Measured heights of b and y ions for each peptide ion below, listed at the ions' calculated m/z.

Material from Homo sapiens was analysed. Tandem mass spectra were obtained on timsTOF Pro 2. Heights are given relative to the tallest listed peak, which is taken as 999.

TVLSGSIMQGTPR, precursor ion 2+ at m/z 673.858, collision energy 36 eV
272.172	710	y2
314.207	188	b3
401.239	300	b4
430.241	265	y4
458.261	366	b5
545.293	248	b6
558.299	467	y5
689.340	991	y6
789.417	115	b8
802.424	311	y7
889.456	429	y8
946.477	947	y9
1033.510	999	y10
1146.594	868	y11

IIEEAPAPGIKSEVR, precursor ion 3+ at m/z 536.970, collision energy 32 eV
227.175	385	b2
274.187	349	y2
309.682	489	y5^2+
356.218	214	b3
394.735	292	y7^2+
443.261	999	y8^2+
485.261	285	b4
490.262	287	y4
527.306	268	y10^2+
556.298	115	b5
560.324	390	b11^2+
562.825	668	y11^2+
618.357	555	y5
627.346	621	y12^2+
691.867	363	y13^2+
724.388	194	b7
731.441	214	y6
748.409	344	y14^2+
788.462	493	y7
885.515	584	y8
956.552	216	y9
1053.605	223	y10
1124.642	211	y11
1253.685	218	y12

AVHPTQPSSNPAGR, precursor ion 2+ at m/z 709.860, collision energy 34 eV
308.172	999	b3
405.224	220	b4
1014.496	217	y10
1111.549	288	y11
1116.543	314	b11
1248.608	205	y12

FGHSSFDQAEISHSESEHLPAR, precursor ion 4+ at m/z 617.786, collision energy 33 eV
342.156	262	b3
343.209	460	y3
405.217	384	y7^2+
429.188	326	b4
456.293	536	y4
513.254	463	y9^2+
553.731	280	b10^2+
581.784	393	y10^2+
593.352	717	y5
610.273	489	b11^2+
625.300	492	y11^2+
663.289	201	b6
681.842	446	y12^2+
722.394	320	y6
746.363	714	y13^2+
778.315	396	b7
781.882	999	y14^2+
809.426	245	y7
903.424	288	y16^2+
906.374	215	b8
938.393	533	b17^2+
938.469	233	y8
977.411	271	b9
1025.501	312	y9
1106.454	195	b10

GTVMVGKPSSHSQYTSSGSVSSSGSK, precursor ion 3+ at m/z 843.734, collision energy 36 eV
488.254	809	b5
584.793	999	b12^2+
730.354	698	b14^2+
836.874	819	y17^2+
882.416	846	y10
928.917	735	y19^2+
1021.475	766	y21^2+
1070.496	391	y12
1081.546	328	b11
1233.559	550	y13